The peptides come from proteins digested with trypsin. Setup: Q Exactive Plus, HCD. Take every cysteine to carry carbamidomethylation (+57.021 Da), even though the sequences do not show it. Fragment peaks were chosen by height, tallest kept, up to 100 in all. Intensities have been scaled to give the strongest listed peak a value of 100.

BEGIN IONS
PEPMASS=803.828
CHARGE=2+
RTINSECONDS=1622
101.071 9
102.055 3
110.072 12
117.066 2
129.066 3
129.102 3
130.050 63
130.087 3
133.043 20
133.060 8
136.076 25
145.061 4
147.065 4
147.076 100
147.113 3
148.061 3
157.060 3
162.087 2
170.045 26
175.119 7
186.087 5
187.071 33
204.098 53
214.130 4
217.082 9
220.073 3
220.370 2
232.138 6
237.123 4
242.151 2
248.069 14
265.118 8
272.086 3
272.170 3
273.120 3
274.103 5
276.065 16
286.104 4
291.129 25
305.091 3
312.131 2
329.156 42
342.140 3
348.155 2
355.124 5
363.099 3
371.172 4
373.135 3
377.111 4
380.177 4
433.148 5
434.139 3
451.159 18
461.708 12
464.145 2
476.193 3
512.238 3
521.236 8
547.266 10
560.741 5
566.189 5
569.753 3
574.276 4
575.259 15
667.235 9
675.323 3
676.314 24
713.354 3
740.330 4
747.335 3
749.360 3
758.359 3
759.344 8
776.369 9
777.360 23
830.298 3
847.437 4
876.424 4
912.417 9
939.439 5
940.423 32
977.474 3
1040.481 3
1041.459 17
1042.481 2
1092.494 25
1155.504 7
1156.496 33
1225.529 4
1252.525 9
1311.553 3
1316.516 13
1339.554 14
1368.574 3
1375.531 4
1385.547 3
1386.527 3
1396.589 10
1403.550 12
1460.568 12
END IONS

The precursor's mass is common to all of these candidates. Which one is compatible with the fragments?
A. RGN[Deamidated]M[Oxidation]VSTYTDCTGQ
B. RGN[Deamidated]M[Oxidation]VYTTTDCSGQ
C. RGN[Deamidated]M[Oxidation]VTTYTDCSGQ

Answer: C

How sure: confident
Marked peaks: [(101.07, "immonium Q"), (117.07, "int(SG-CO)"), (129.07, "y1-H2O"), (130.05, "y1-NH3"), (133.04, "immonium C(cam)"), (136.08, "immonium Y"), (145.06, "int(SG)"), (147.08, "y1"), (186.09, "y2-H2O"), (187.07, "y2-NH3"), (204.10, "y2"), (214.13, "b2"), (217.08, "int(TD)"), (220.07, "int(CS-CO)"), (237.12, "int(TY-CO)"), (248.07, "int(CS)"), (265.12, "int(TY)"), (273.12, "y3-H2O"), (274.10, "y3-NH3"), (276.07, "int(DC)"), (291.13, "y3"), (305.09, "int(CSG)"), (312.13, "b3-NH3"), (329.16, "b3"), (363.10, "int(DCS)"), (377.11, "int(TDC)"), (380.18, "b7-H2O++"), (433.15, "y4-H2O"), (434.14, "y4-NH3"), (451.16, "y4"), (461.71, "b8-H2O++"), (464.15, "int(TDCS)"), (476.19, "b4"), (512.24, "b9-H2O++"), (521.24, "b9++"), (547.27, "a5"), (566.19, "y5"), (569.75, "b10-H2O++"), (575.26, "b5"), (667.24, "y6"), (676.31, "b6"), (713.35, "b7-CH4SO"), (749.36, "a7"), (759.34, "b7-H2O"), (777.36, "b7"), (830.30, "y7"), (876.42, "b8-CH4SO"), (940.42, "b8"), (977.47, "b9-CH4SO"), (1041.46, "b9"), (1092.49, "b10-CH4SO"), (1156.50, "b10"), (1252.53, "b11-CH4SO"), (1316.52, "b11"), (1339.55, "b12-CH4SO"), (1375.53, "y12-H2O"), (1385.55, "b12-H2O"), (1386.53, "b12-NH3"), (1403.55, "b12"), (1460.57, "b13")]